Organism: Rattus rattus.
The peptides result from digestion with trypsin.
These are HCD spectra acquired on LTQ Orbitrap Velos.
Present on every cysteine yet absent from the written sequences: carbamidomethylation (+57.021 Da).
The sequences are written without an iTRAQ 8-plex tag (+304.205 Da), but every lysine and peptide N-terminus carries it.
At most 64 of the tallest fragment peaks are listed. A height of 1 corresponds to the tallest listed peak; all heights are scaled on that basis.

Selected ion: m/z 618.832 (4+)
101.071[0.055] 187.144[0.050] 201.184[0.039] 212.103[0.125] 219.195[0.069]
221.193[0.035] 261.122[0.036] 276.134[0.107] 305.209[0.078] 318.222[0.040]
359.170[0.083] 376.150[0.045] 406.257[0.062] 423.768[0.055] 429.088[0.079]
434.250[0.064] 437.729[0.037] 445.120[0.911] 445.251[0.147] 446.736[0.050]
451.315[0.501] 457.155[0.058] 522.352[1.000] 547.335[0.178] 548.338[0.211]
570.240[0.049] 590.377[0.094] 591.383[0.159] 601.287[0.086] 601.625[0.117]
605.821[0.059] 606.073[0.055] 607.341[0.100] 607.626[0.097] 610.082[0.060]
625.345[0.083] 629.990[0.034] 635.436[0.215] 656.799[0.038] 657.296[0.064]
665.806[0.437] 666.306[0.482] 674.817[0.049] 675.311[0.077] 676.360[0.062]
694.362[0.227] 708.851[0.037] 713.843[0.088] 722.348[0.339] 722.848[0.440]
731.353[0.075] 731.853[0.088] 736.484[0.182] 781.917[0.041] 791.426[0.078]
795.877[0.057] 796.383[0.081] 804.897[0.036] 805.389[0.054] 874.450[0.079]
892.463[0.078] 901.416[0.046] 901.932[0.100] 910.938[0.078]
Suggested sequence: TSNSPTPDDELFQTLAK
How sure: almost certain, 99%
PTMs: only the fixed ones
Chemical formula: C94[13C]14H174N26[15N]2O37
Calculated monoisotopic mass: 2471.3005 Da
Stretches of unproven order: S2-S4, P7-Q13
Marked peaks: 522.352 (y2) | 451.315 (y1) | 694.362 (b4) | 635.436 (y3) | 736.484 (y4) | 874.450 (b6-H2O) | 892.463 (b6) | 305.209 (tag ion) | 791.426 (b5) | 676.360 (b4-H2O) | 406.257 (b1) | 457.155 (int(PDDE)) | 423.768 (y5-H2O++) | 101.071 (imm Q) | 570.240 (int(PDDEL)) | 781.917 (y11-H2O++) | 318.222 (y3++)